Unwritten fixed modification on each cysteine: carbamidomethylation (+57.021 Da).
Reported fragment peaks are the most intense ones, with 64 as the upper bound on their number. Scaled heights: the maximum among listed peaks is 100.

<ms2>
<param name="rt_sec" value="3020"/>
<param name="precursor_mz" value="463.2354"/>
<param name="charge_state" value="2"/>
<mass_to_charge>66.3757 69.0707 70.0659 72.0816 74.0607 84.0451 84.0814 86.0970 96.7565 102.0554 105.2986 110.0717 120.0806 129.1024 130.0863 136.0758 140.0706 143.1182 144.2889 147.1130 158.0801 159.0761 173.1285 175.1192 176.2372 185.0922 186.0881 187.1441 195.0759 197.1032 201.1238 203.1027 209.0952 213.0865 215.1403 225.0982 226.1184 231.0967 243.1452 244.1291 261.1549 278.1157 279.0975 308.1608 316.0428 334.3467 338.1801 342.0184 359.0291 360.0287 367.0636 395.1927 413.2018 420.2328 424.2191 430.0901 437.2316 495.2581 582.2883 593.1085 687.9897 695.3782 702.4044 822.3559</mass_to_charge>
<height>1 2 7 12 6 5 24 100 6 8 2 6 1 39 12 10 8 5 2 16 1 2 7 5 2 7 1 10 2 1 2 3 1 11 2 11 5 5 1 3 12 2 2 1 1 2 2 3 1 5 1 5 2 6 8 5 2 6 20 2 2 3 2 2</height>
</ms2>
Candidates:
1. ETISAYNK: near certain
Modified residues: none
Share of listed intensity explained: 71%
Bond coverage: 6 of 7
From protein: U5 small nuclear ribonucleoprotein 200 kDa helicase (TRIADDRAFT_51100, B3SBW2)
Observed mass: 924.456 Da
Residues whose order the peaks leave open: E1-T2
Annotated peaks: imm. T at 74.0607, imm. E-H2O at 84.0451, imm. K-NH3 at 84.0814, imm. L/I at 86.0970, a1 at 102.0554, y1-H2O at 129.1024, y1-NH3 at 130.0863, imm. Y at 136.0758, y1 at 147.1130, internal-SA at 159.0761, internal-IS-CO at 173.1285, internal-TI-CO at 187.1441, internal-IS at 201.1238, a2 at 203.1027, b2-H2O at 213.0865, internal-TI at 215.1403, b2 at 231.0967, y2-H2O at 243.1452, y2-NH3 at 244.1291, y2 at 261.1549, internal-YN at 278.1157, b4-H2O at 413.2018, y3 at 424.2191, y4 at 495.2581, y5 at 582.2883, y6 at 695.3782

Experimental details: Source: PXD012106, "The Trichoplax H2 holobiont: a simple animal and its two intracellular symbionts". Taxon: Trichoplax sp. H2. Enzyme: trypsin. Instrument = Q Exactive; fragmentation = HCD.